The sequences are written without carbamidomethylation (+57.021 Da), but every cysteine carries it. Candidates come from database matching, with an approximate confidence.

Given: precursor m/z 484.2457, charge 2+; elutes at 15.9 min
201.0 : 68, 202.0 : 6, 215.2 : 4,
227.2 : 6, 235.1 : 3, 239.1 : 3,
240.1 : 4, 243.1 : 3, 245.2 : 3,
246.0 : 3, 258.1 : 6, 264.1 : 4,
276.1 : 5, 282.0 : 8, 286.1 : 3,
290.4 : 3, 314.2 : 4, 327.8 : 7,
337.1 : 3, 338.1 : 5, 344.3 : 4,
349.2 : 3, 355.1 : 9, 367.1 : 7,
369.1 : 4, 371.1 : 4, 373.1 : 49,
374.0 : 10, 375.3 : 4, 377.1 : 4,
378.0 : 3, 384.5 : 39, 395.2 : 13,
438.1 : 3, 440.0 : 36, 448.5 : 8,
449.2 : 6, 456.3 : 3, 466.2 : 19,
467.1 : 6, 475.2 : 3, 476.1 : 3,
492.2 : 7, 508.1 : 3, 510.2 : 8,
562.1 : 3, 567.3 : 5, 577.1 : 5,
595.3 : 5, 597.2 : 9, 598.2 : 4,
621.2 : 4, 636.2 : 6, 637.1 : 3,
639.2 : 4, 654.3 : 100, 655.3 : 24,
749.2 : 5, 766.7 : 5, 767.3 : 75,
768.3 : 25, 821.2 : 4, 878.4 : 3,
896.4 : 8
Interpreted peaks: {"201.0": "b2", "258.1": "y2-H2O", "276.1": "y2", "286.1": "a3", "314.2": "b3", "355.1": "y3-H2O", "371.1": "b4", "373.1": "y3", "374.0": "y3 M+1", "384.5": "y7 2+", "492.2": "y4-H2O", "510.2": "y4", "567.3": "a6", "595.3": "b6", "597.2": "y5", "598.2": "y5 M+1", "654.3": "y6", "655.3": "y6 M+1", "767.3": "y7", "768.3": "y7 M+1", "821.2": "b8", "878.4": "y8-H2O", "896.4": "y8"}
Putative peptide: AEIGSHPEK (confident, 99%)
Mass error: -0.2 ppm
Bond coverage: 8 of 8
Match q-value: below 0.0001
Neutral mass: 966.477 Da
Order taken from the database: none

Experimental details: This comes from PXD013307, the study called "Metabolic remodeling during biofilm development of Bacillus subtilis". Organism of origin: Bacillus subtilis subsp. subtilis NCIB 3610 = ATCC 6051 = DSM 10. Experimental condition: strain: NCIB 3610; material: pellicle biofilm cells; time: 28 h. Protease for the digest: trypsin. MS2 fragmentation method: HCD. Low-resolution MS/MS; allow 0.5 m/z on fragment masses.